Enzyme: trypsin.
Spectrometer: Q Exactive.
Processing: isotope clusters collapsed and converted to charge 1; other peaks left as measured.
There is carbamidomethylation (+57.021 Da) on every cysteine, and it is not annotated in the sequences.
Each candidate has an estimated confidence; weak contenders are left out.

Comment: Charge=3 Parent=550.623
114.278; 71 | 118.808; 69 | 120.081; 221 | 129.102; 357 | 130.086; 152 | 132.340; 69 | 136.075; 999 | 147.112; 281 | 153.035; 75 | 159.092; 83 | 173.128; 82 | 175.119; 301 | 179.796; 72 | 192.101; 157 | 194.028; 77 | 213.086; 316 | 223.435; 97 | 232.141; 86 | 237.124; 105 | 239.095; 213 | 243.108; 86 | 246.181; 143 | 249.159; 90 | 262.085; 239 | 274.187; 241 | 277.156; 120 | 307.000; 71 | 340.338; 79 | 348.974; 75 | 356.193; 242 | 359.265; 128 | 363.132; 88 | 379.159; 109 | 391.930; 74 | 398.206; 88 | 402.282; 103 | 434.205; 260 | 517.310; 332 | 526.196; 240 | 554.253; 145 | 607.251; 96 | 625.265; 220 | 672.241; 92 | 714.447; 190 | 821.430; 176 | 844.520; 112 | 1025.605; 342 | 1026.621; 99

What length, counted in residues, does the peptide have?
Length: 15 residues.

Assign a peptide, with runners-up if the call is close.
YTGGM(ox)VPDVNQIIVK [99%]

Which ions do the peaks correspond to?
* 147.11 = y1
* 246.18 = y2
* 359.27 = y3
* 714.45 = y6
* 1025.61 = y9
* 379.16 = b4
* 526.20 = b5
* 625.27 = b6
* 129.10 = y1-H2O
* 130.09 = y1-NH3
* 607.25 = b6-H2O
* 237.12 = a2
* 262.09 = int. GGM(ox)
* 356.19 = int. NQI
* 363.13 = int. TGGM(ox)
* 554.25 = int. PDVNQ
* 136.08 = imm Y

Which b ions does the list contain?
b4, b5 and b6.

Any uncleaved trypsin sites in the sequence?
The peptide contains none.